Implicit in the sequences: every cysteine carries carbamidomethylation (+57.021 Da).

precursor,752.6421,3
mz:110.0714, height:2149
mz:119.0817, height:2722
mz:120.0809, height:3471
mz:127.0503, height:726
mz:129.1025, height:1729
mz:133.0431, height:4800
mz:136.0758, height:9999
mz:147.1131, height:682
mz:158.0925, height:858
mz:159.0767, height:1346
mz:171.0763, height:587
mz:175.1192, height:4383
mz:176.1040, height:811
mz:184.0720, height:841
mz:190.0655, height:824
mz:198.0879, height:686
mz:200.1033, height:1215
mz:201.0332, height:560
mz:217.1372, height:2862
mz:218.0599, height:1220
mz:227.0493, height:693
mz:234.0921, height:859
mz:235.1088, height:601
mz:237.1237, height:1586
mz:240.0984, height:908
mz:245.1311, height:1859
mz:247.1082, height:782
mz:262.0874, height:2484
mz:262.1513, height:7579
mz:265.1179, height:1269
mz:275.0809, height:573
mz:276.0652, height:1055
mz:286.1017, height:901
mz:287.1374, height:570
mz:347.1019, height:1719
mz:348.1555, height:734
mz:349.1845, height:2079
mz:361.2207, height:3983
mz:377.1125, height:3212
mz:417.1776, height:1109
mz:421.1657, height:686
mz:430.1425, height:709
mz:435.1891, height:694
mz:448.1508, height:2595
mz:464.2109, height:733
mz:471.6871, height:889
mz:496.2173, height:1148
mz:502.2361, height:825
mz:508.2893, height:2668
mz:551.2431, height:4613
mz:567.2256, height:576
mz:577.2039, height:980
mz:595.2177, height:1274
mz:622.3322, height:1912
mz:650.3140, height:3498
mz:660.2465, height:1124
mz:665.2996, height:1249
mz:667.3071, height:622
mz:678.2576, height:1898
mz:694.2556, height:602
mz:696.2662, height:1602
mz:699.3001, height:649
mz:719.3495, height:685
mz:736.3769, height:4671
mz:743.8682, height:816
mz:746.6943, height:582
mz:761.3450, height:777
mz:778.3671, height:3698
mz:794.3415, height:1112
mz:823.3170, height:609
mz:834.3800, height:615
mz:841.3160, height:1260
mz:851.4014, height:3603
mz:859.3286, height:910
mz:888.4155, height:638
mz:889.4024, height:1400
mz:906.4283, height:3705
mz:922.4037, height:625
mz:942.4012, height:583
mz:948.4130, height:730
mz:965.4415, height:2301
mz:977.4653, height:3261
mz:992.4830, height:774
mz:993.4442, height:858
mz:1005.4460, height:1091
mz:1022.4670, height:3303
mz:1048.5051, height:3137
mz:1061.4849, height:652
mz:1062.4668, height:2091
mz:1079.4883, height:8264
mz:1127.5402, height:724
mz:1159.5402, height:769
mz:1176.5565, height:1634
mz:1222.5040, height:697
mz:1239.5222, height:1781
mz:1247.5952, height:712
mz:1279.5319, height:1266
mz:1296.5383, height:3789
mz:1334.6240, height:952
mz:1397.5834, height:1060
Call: TCDAFTYTGCGGNDNNFVSR, 0.99
Mods: only the fixed ones; Theoretical neutral mass: 2254.9008 Da; Error: +1.6 ppm; Bonds covered: 18 of 19; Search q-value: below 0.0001; From protein: Tissue factor pathway inhibitor 2 (TFPI2, P48307); Position in protein: 182-201; Neutral mass: 2254.904 Da
Fragment assignments: y1+ = 175.1192; y2+ = 262.1513; y3+ = 361.2207; y4+ = 508.2893; y5+ = 622.3322; y6+ = 736.3769; y7+ = 851.4014; y8+ = 965.4415; y9+ = 1022.4670; y10+ = 1079.4883; y11+ = 1239.5222; y12+ = 1296.5383; y13+ = 1397.5834; y13++ = 699.3001; b2+ = 262.0874; b3+ = 377.1125; b4+ = 448.1508; b5+ = 595.2177; b6+ = 696.2662; b7+ = 859.3286; y1-NH3+ = 158.0925; y6-NH3+ = 719.3495; y7-NH3+ = 834.3800; y8-NH3+ = 948.4130; y9-NH3+ = 1005.4460; y10-H2O+ = 1061.4849; y10-NH3+ = 1062.4668; y11-NH3+ = 1222.5040; b4-H2O+ = 430.1425; b5-H2O+ = 577.2039; b6-H2O+ = 678.2576; b7-H2O+ = 841.3160; a2+ = 234.0921; a5+ = 567.2256; int(TG) = 159.0767; int(GC-CO) = 190.0655; int(GC) = 218.0599; int(TY-CO) = 237.1237; int(TY-H2O) = 247.1082; int(TY) = 265.1179; int(GCG) = 275.0809; int(CD) = 276.0652; int(CDA) = 347.1019; int(DAFT) = 435.1891; imm. F = 120.0809; imm. C(cam) = 133.0431; imm. Y = 136.0758

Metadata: Organism of origin: Homo sapiens. Recorded for this sample: material: integrin adhesion complexes from keratinocytes; time: 72 h culture; extract: DTBP-crosslinked integrin adhesion complex isolation, in-gel trypsin digestion. The peptides result from digestion with trypsin. MS used: Q Exactive HF.